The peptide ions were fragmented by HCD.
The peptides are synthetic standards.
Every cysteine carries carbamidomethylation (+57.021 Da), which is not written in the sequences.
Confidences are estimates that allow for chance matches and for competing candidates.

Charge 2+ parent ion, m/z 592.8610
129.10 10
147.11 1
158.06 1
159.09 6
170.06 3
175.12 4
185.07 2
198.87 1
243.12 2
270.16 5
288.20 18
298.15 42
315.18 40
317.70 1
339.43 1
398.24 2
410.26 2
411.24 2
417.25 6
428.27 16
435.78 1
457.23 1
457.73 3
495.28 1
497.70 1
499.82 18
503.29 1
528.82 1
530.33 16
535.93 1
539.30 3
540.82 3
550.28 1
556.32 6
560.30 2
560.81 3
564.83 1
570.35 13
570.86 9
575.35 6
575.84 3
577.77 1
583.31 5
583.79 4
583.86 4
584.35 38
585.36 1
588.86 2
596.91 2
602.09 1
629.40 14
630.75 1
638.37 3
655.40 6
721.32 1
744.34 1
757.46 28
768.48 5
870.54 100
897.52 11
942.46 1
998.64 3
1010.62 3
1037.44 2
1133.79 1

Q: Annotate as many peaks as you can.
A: 175.12 -> y1, 288.20 -> y2, 417.25 -> y3, 530.33 -> y4, 629.40 -> y5, 757.46 -> y6, 870.54 -> y7, 435.78 -> y7²⁺, 998.64 -> y8, 499.82 -> y8²⁺, 315.18 -> b2, 428.27 -> b3, 556.32 -> b4, 655.40 -> b5, 768.48 -> b6, 897.52 -> b7, 298.15 -> b2-NH3, 410.26 -> b3-H2O, 411.24 -> b3-NH3, 539.30 -> b4-NH3, 638.37 -> b5-NH3, 583.86 -> precursor-H2O²⁺, 584.35 -> precursor-NH3²⁺, 159.09 -> imm(W)

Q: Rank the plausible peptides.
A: WKLQVLELR, 0.99

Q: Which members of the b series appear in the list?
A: b2, b3, b4, b5, b6 and b7.

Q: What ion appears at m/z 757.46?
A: At m/z 757.46: y6, corresponding to the last 6 residues (QVLELR), charge 1+.

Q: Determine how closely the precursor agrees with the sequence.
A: The m/z should be 592.8611 in theory, so the error is -0.2 ppm.

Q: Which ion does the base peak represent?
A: m/z 870.54 is identified as y7, representing the last 7 residues (LQVLELR), charge 1+.